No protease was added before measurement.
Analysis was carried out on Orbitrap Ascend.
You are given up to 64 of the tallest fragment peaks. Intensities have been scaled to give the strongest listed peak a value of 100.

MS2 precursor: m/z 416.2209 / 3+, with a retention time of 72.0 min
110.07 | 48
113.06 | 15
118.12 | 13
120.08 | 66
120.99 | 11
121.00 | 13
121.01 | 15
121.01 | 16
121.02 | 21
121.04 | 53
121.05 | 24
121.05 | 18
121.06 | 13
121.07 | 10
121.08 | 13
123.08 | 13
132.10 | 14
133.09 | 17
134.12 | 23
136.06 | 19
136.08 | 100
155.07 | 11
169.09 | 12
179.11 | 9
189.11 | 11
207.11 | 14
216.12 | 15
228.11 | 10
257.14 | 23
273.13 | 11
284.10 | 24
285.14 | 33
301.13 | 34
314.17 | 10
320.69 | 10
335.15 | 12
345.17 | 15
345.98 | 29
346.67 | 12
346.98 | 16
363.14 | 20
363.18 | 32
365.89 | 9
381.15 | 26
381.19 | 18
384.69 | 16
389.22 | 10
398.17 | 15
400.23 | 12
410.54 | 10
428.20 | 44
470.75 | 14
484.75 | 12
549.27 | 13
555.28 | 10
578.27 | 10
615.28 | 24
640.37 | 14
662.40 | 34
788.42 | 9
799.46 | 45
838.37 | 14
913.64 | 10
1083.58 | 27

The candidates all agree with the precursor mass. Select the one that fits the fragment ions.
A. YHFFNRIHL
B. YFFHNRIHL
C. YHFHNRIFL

C, i.e. YHFHNRIFL. Matched b and y fragment ions: 5 for A, 2 for B and 8 for C.

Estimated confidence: very strong, 99%
Peaks accounted for: 110.07 -> immonium H, 120.08 -> immonium F, 132.10 -> y1, 136.08 -> immonium Y, 273.13 -> a2, 301.13 -> b2, 400.23 -> y6^2, 428.20 -> b6^2, 484.75 -> b7^2, 549.27 -> b8-H2O^2, 555.28 -> int. FHNR, 662.40 -> y5, 799.46 -> y6, 838.37 -> b6-NH3, 1083.58 -> y8